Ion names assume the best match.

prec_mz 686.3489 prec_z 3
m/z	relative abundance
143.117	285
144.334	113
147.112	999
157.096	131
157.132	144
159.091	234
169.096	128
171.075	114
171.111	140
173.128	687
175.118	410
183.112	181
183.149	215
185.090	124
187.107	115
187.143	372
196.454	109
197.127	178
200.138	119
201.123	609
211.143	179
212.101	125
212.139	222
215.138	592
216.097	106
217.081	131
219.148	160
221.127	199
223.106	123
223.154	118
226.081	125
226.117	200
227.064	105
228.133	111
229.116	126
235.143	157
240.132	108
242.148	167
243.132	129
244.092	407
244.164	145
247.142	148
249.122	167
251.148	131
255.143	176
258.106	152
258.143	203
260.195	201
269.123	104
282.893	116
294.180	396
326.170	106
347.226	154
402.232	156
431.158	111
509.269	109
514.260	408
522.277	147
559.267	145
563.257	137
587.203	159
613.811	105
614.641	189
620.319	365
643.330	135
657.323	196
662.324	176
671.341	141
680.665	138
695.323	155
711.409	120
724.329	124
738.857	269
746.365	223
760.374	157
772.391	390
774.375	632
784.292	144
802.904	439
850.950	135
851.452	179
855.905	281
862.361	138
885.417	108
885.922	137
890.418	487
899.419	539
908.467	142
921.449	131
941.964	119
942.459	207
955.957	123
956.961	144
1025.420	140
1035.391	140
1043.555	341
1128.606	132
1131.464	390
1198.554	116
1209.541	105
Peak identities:
y1 +K: 147.112
y2 +L: 260.195
y3 +S: 347.226
y13²⁺: 772.391
y16³⁺ +RID: 643.330
b4: 514.260
b10²⁺: 613.811
b11²⁺ +S: 657.323
b12²⁺ +Y: 738.857
b13²⁺ +A: 774.375
b14²⁺ +Y: 855.905
b15²⁺ +S: 899.419
b16²⁺ +L: 955.957
y8-H2O: 942.459
b2-NH3: 269.123
b4-NH3²⁺: 249.122
b15-H2O²⁺: 890.418
p-NH3³⁺: 680.665
ID: ERIDARNELESYAYSLK [very high]
Elemental formula: C89H141N25O31; Matched intensity: 26%; Protein: Endoplasmic reticulum chaperone BIP (HSPA5, A0A671V0X6); Position in protein: 563-579; Organism: Sparus aurata; Residues whose order the peaks leave open: R2-D4, A5-E10

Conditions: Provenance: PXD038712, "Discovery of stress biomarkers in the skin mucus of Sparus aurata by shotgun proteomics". The material is from Sparus aurata. Skin mucus diluted, solubilised with DTT/EDTA buffer, cleaned up with a 2D clean-up kit, SP3 preparation, trypsin/LysC digestion; nanoLC C18 (50 cm) on Q Exactive, positive DDA top-10 HCD. Experimental condition: material: skin mucus; treatment: hypoxia. Digested with trypsin. The instrument was Q Exactive.